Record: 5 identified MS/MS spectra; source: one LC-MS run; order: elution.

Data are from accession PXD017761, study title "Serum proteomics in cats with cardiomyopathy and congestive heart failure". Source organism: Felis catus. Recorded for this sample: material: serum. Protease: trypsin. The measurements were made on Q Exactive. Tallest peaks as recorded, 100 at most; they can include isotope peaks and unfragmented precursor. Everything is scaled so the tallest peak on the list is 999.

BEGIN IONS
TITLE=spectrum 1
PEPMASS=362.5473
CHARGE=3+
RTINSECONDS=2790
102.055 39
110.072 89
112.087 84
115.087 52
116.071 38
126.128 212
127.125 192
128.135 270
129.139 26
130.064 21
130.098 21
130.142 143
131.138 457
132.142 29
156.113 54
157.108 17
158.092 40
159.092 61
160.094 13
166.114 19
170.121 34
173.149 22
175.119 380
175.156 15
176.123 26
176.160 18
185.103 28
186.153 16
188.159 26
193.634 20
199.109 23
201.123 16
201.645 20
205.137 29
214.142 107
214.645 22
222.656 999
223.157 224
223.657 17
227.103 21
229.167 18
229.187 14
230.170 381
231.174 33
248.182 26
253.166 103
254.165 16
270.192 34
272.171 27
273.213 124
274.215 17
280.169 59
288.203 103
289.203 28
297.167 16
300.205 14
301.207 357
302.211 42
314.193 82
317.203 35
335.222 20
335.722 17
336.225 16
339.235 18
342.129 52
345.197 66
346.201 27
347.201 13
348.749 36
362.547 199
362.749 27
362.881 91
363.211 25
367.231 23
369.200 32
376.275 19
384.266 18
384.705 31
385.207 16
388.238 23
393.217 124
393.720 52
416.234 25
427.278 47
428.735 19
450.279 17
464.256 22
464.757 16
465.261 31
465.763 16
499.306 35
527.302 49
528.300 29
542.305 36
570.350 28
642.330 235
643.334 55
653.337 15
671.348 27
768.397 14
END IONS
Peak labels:
- 175.119: y1
- 166.114: y2^2
- 222.656: y3^2
- 280.169: y4^2
- 393.217: y6^2
- 301.207: b1
- 527.302: b3
- 642.330: b4
- 157.108: y1-18
- 158.092: y1-17
- 314.193: y2-17
- 427.278: y3-17
- 214.142: y3-17^2
- 542.305: y4-17
- 671.348: y5-17
- 768.397: y6-17
- 384.705: y6-17^2
- 273.213: a1
- 499.306: a3
- 362.547: precursor^3
- 199.109: int PE-28
- 227.103: int PE
- 270.192: int LR
- 342.129: int PED
- 102.055: imm(E)
- 112.087: imm(R-17)
- 230.170: intact tag
- 126.128: tag reporter
- 127.125: tag reporter
- 128.135: tag reporter
- 129.139: tag reporter
- 130.142: tag reporter
- 131.138: tag reporter
- 132.142: tag reporter isotope
- 176.123: y1 isotope
- 214.645: y3-17^2 isotope
- 223.157: y3^2 isotope
- 223.657: y3^2 2nd isotope
- 231.174: intact tag isotope
- 274.215: a1 isotope
- 302.211: b1 isotope
- 362.881: precursor^3 isotope
- 385.207: y6-17^2 isotope
- 393.720: y6^2 isotope
- 528.300: b3 isotope
- 643.334: b4 isotope
Peptide candidates: {"(tmt)-APEDLRR": 0.99}
Theoretical neutral mass: 1084.6192 Da
Matched intensity: 78%
Taxon: Felis catus

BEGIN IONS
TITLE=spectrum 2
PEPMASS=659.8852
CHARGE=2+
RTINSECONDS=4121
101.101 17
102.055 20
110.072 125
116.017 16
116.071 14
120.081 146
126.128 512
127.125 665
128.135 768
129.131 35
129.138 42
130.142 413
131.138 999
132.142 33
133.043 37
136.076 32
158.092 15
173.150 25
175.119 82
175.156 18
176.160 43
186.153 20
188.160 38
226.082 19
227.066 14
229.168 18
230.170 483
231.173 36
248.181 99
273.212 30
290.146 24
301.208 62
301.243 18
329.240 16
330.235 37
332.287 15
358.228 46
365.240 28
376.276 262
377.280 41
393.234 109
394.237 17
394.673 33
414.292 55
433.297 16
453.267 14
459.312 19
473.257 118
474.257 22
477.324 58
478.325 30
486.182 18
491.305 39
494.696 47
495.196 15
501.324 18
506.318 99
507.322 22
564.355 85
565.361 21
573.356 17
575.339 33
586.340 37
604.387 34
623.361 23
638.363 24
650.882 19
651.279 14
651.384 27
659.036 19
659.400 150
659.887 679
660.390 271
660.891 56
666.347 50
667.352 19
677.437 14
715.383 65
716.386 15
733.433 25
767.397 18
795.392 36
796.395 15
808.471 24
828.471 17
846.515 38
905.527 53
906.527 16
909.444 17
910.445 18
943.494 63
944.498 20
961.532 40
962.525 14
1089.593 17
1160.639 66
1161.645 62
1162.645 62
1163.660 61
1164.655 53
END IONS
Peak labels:
- 376.276: y1
- 491.305: y2
- 604.387: y3
- 733.433: y4
- 846.515: y5
- 358.228: b1
- 473.257: b2
- 586.340: b3
- 715.383: b4
- 828.471: b5
- 943.494: b6
- 330.235: a1
- 650.882: precursor-18^2
- 659.887: precursor^2
- 102.055: imm(E)
- 230.170: intact tag
- 126.128: tag reporter
- 127.125: tag reporter
- 128.135: tag reporter
- 129.131: tag reporter
- 129.138: tag reporter
- 130.142: tag reporter
- 131.138: tag reporter
- 132.142: tag reporter isotope
- 231.173: intact tag isotope
- 377.280: y1 isotope
- 474.257: b2 isotope
- 651.384: precursor-18^2 isotope
- 660.390: precursor^2 isotope
- 660.891: precursor^2 2nd isotope
- 716.386: b4 isotope
- 944.498: b6 isotope
Peptide candidates: {"(tmt)-QDLEIDK(tmt)": 0.99}
Theoretical neutral mass: 1317.7546 Da
Matched intensity: 70%
Taxon: Felis catus

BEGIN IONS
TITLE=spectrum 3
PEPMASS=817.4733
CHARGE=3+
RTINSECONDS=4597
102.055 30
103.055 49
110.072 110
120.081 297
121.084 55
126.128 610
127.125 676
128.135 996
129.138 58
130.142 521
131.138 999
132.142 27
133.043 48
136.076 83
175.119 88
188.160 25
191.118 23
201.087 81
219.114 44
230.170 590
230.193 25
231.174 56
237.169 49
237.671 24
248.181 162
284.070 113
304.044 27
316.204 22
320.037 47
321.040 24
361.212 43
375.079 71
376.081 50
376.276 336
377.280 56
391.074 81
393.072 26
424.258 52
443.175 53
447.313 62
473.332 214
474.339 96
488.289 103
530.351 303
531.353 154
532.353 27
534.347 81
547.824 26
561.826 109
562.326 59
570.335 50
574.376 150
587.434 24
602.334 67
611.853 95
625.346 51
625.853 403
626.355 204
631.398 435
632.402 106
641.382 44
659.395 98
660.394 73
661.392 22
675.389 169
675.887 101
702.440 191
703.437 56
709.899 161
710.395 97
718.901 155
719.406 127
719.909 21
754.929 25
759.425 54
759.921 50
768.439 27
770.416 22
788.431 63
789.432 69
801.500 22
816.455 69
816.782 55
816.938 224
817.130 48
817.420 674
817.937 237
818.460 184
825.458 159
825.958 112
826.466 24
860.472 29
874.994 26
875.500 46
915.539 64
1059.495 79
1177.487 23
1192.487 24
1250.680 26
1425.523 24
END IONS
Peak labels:
- 376.276: y1
- 447.313: y2
- 534.347: y3
- 631.398: y4
- 316.204: y4^2
- 702.440: y5
- 801.500: y6
- 915.539: y7
- 587.434: b1
- 424.258: b3^2
- 488.289: b4^2
- 561.826: b5^2
- 1250.680: b6
- 625.853: b6^2
- 675.389: b7^2
- 718.901: b8^2
- 768.439: b9^2
- 825.458: b10^2
- 874.994: b11^2
- 709.899: b8-18^2
- 759.425: b9-18^2
- 102.055: imm(E)
- 120.081: imm(F)
- 230.170: intact tag
- 126.128: tag reporter
- 127.125: tag reporter
- 128.135: tag reporter
- 129.138: tag reporter
- 130.142: tag reporter
- 131.138: tag reporter
- 121.084: imm(F) isotope
- 132.142: tag reporter isotope
- 231.174: intact tag isotope
- 377.280: y1 isotope
- 562.326: b5^2 isotope
- 626.355: b6^2 isotope
- 632.402: y4 isotope
- 675.887: b7^2 isotope
- 703.437: y5 isotope
- 710.395: b8-18^2 isotope
- 719.406: b8^2 isotope
- 719.909: b8^2 2nd isotope
- 759.921: b9-18^2 isotope
- 825.958: b10^2 isotope
- 826.466: b10^2 2nd isotope
- 875.500: b11^2 isotope
Peptide candidates: {"(tmt)-K(tmt)MEQFQVSVNVAPSAK(tmt)": 0.99}
Theoretical neutral mass: 2449.3972 Da
Matched intensity: 65%
Taxon: Felis catus

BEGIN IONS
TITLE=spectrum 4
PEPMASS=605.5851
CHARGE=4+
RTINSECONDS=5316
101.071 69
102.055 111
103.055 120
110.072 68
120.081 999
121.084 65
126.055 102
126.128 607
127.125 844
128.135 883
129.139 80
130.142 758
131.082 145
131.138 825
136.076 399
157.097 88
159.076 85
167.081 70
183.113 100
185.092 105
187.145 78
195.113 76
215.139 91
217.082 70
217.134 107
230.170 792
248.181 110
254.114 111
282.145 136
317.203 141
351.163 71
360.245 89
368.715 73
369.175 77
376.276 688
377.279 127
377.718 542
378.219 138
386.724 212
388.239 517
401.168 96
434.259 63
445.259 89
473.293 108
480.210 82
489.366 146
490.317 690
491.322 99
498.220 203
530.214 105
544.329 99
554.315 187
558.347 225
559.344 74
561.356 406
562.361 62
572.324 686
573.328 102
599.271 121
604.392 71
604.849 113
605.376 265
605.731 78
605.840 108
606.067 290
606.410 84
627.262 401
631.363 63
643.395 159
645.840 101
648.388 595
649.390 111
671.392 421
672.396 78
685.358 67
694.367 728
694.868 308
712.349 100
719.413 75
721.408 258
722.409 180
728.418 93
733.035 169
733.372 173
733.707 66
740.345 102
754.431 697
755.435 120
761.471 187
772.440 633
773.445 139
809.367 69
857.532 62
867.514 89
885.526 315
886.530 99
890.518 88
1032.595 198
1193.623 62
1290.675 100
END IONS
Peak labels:
- 376.276: y1
- 490.317: y2
- 561.356: y3
- 648.388: y4
- 761.471: y5
- 890.518: y6
- 1193.623: y9
- 1290.675: y10
- 645.840: y10^2
- 694.367: y11^2
- 317.203: b1
- 388.239: b2
- 572.324: b4
- 671.392: b5
- 772.440: b6
- 885.526: b7
- 1032.595: b8
- 473.293: y2-17
- 544.329: y3-17
- 631.363: y4-17
- 685.358: y11-18^2
- 554.315: b4-18
- 754.431: b6-18
- 867.514: b7-18
- 360.245: a2
- 643.395: a5
- 857.532: a7
- 131.082: int SA-28
- 157.097: int PS-28
- 159.076: int SA
- 167.081: int PS-18
- 185.092: int PS
- 187.145: int TL-28
- 195.113: int PP
- 215.139: int TL
- 217.082: int SE
- 282.145: int PPS
- 369.175: int PPSS
- 401.168: int PSSE
- 498.220: int PPSSE
- 530.214: int PSSEE
- 627.262: int PPSSEE
- 102.055: imm(E)
- 120.081: imm(F)
- 230.170: intact tag
- 126.128: tag reporter
- 127.125: tag reporter
- 128.135: tag reporter
- 129.139: tag reporter
- 130.142: tag reporter
- 131.138: tag reporter
- 121.084: imm(F) isotope
- 377.279: y1 isotope
- 491.322: y2 isotope
- 562.361: y3 isotope
- 573.328: b4 isotope
- 649.390: y4 isotope
- 672.396: b5 isotope
- 694.868: y11^2 isotope
- 755.435: b6-18 isotope
- 773.445: b6 isotope
- 886.530: b7 isotope
Peptide candidates: {"(tmt)-SAPSVTLFPPSSEELSANK(tmt)": 0.99}
Theoretical neutral mass: 2418.3048 Da
Matched intensity: 76%

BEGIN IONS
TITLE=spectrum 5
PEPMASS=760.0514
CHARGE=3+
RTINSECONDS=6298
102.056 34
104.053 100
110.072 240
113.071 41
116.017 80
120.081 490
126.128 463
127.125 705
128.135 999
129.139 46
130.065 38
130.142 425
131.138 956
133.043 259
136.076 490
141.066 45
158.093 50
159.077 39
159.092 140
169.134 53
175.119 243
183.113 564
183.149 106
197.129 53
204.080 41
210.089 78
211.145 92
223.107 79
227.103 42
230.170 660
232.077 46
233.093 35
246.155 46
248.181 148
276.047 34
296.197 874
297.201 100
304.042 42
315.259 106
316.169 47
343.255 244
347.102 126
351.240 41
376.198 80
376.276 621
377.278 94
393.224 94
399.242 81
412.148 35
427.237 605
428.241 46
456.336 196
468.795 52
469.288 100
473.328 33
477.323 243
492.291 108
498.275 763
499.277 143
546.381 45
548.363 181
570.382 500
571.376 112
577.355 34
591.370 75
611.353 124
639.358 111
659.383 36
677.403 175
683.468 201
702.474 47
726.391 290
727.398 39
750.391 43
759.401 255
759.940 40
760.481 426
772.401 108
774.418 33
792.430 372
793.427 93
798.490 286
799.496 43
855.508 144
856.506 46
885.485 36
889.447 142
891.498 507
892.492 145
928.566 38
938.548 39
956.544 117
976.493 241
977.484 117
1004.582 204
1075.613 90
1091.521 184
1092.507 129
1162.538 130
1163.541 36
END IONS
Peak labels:
- 175.119: y1
- 246.155: y2
- 393.224: y3
- 492.291: y4
- 639.358: y5
- 726.391: y6
- 889.447: y7
- 976.493: y8
- 1091.521: y9
- 1162.538: y10
- 343.255: b1
- 456.336: b2
- 570.382: b3
- 683.468: b4
- 798.490: b5
- 855.508: b6
- 956.544: b7
- 158.093: y1-17
- 376.198: y3-17
- 938.548: b7-18
- 315.259: a1
- 928.566: a7
- 347.102: int C(cam)AD
- 120.081: imm(F)
- 133.043: imm(C(cam))
- 136.076: imm(Y)
- 230.170: intact tag
- 126.128: tag reporter
- 127.125: tag reporter
- 128.135: tag reporter
- 129.139: tag reporter
- 130.142: tag reporter
- 131.138: tag reporter
- 727.398: y6 isotope
- 799.496: b5 isotope
- 856.506: b6 isotope
- 1163.541: y10 isotope
Peptide candidates: {"(tmt)-LLNLDGTC(cam)ADSYSFVFAR": 0.99}
Theoretical neutral mass: 2277.1303 Da
Matched intensity: 50%
Taxon: Felis catus